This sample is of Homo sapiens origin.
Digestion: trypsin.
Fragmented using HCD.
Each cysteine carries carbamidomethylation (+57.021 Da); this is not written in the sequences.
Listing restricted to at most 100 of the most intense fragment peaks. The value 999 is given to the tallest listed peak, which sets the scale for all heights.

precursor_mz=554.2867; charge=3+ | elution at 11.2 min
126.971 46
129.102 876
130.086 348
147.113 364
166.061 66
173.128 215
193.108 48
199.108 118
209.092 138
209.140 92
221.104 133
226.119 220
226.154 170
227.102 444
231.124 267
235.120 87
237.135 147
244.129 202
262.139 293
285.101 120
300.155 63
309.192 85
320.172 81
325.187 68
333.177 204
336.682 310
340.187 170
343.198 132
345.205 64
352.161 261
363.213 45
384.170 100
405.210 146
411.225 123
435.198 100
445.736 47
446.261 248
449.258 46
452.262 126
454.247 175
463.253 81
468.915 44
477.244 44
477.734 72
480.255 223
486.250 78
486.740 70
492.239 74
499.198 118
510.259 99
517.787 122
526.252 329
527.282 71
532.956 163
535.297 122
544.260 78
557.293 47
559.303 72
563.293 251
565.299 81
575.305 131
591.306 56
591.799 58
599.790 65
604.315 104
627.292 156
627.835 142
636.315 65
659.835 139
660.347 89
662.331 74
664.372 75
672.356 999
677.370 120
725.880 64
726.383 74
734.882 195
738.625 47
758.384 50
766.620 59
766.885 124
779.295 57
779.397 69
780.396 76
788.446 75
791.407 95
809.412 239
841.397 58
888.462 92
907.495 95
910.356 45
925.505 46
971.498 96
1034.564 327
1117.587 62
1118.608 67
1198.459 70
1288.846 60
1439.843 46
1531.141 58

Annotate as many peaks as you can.
129.102 → y1-H2O
130.086 → y1-NH3
147.113 → y1
209.140 → internal-VH-CO
226.119 → b2-H2O
226.154 → internal-PK
227.102 → b2-NH3
235.120 → internal-HP
237.135 → internal-VH
244.129 → b2
262.139 → y2
285.101 → internal-HM[+15.9949]
300.155 → internal-LAD
325.187 → b3-H2O
333.177 → y3
336.682 → y6++
340.187 → internal-PEL
343.198 → b3
352.161 → internal-DVH
363.213 → internal-PKH
384.170 → internal-VHM[+15.9949]
405.210 → y7++
411.225 → internal-PELA
446.261 → y4
452.262 → a4
477.244 → internal-HPEL
480.255 → b4
486.250 → b8-H2O++
486.740 → b8-NH3++
499.198 → internal-DVHM[+15.9949]
517.787 → y9++
526.252 → internal-PELAD
532.956 → p-CH4SO+++
557.293 → y5-H2O
559.303 → y10-CH4SO++
563.293 → b5-CH4SO
575.305 → y5
591.306 → y10++
599.790 → b10-NH3++
627.292 → b5
627.835 → y11-CH4SO++
659.835 → y11++
660.347 → b6-CH4SO
672.356 → y6
734.882 → y13-CH4SO++
766.885 → y13++
788.446 → b7-CH4SO
791.407 → y7-H2O
809.412 → y7
925.505 → b8-CH4SO
971.498 → b8-H2O
1034.564 → y9

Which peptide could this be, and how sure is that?
KDVHM[+15.9949]PKHPELADK
How sure: 99%

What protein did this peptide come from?
Putative ribosomal protein eS10-like (RPS10P5, Q9NQ39), residues 25 to 38 (not unique: other genes encoding it, 1).

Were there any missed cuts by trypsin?
2 (after K1 and K7).